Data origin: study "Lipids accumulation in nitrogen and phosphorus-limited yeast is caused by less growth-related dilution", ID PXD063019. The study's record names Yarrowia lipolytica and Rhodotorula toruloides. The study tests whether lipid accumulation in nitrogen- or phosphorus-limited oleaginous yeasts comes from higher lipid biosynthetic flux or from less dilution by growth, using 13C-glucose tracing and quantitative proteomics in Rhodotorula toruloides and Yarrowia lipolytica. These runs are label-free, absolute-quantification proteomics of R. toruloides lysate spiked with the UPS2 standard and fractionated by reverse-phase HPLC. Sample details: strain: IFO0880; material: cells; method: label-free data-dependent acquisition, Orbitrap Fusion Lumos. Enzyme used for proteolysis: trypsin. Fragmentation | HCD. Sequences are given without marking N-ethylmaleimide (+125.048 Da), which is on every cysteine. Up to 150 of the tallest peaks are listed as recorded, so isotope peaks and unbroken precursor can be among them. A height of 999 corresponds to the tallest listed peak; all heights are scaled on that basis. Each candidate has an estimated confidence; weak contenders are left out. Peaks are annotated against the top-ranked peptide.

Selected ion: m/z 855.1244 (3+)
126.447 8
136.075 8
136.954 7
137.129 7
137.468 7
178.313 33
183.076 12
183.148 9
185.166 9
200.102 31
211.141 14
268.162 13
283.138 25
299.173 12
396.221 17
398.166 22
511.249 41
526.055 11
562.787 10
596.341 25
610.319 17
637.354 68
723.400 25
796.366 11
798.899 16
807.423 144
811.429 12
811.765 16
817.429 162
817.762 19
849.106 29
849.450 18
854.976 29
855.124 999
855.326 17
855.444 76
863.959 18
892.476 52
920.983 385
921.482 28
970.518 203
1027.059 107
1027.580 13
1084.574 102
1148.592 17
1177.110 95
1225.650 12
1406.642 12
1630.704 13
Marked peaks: 637.35 is y12++ | 807.42 is y16++ | 863.96 is y17++ +L | 892.48 is y18++ +G | 920.98 is y19++ +G | 970.52 is y20++ +V | 1027.06 is y21++ +L | 1084.57 is y22++ +D | 1148.59 is y23++ +Q | 1177.11 is y24++ +G | 1225.65 is y25++ +P | 817.43 is y25+++ | 211.14 is b2+ +LP | 268.16 is b3+ +G | 396.22 is b4+ +Q | 511.25 is b5+ +D | 723.40 is b7+ +LV | 200.10 is y4-NH3++ | 798.90 is y16-NH3++ | 183.15 is a2+ | 849.11 is prec-H2O+++ | 855.12 is prec+++ | 283.14 is PGQ internal | 398.17 is PGQD internal | 610.32 is PGQDLV internal | 136.08 is imm Y | 817.76 is y25+++ 13C | 921.48 is y19++ 13C
Matches:
1. LPGQDLVGGLPGADAYARPVISSGPR | probable
Monoisotopic mass: 2562.3554 Da | Error: -1.6 ppm